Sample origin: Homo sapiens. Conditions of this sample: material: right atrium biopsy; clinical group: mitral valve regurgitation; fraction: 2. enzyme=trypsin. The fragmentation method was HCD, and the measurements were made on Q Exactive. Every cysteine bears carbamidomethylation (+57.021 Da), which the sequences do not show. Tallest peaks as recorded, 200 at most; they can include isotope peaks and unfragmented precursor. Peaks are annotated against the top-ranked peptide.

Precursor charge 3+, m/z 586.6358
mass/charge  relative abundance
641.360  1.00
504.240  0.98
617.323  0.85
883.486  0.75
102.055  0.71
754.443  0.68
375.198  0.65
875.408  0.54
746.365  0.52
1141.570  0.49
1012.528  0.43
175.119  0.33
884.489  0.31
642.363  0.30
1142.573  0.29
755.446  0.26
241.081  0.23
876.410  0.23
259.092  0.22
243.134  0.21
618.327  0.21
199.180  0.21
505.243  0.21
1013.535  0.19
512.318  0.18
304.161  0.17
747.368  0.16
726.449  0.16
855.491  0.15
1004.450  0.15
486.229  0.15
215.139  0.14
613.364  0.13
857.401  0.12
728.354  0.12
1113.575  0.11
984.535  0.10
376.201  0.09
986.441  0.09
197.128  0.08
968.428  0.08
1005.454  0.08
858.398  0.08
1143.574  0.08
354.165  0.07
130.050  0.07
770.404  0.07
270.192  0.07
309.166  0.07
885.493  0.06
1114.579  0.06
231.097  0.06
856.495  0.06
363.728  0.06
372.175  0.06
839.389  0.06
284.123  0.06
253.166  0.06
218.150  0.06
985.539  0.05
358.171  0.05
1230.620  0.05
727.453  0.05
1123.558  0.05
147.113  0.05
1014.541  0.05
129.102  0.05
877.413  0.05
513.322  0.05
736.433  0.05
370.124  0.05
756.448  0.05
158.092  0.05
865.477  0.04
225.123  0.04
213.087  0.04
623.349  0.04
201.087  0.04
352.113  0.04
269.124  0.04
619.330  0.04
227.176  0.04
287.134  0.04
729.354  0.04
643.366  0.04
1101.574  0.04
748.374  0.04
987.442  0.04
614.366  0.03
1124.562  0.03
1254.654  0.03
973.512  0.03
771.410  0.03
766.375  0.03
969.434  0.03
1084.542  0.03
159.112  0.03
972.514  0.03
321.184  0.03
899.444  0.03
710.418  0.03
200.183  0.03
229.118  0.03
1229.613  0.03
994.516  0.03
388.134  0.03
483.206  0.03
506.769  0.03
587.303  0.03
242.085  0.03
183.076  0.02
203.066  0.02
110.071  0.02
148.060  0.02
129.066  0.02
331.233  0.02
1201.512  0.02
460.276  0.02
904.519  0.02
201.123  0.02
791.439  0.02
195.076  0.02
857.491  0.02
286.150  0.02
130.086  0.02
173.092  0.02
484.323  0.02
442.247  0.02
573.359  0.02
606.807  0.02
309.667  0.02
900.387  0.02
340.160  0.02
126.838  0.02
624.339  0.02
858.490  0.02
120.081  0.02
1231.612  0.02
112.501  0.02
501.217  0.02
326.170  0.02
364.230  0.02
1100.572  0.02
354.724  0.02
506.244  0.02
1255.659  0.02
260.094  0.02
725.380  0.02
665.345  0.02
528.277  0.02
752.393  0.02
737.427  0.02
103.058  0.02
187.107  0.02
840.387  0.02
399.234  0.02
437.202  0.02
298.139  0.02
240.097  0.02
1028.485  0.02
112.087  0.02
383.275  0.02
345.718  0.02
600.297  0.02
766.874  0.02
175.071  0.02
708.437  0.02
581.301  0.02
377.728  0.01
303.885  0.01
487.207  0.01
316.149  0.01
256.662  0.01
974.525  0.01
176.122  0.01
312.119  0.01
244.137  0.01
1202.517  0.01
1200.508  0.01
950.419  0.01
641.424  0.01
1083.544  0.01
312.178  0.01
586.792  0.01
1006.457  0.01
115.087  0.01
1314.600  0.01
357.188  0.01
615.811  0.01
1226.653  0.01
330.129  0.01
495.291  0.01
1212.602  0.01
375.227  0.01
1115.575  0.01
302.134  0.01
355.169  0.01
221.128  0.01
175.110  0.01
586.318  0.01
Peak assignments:
147.11 → y1
218.15 → y2
331.23 → y3
460.28 → y4
573.36 → y5
710.42 → y6
972.51 → y8
227.18 → b2
129.10 → y1-18
130.09 → y1-17
201.12 → y2-17
1083.54 → y9-18
199.18 → a2
102.06 → immonium E
110.07 → immonium H
120.08 → immonium F
103.06 → immonium E 13C
200.18 → a2 13C
973.51 → y8 13C
Sequence: LLDSVEQ[+0.9840]DFHLEIAK
Match probability: 75%
Other candidates: anything else, probability 25%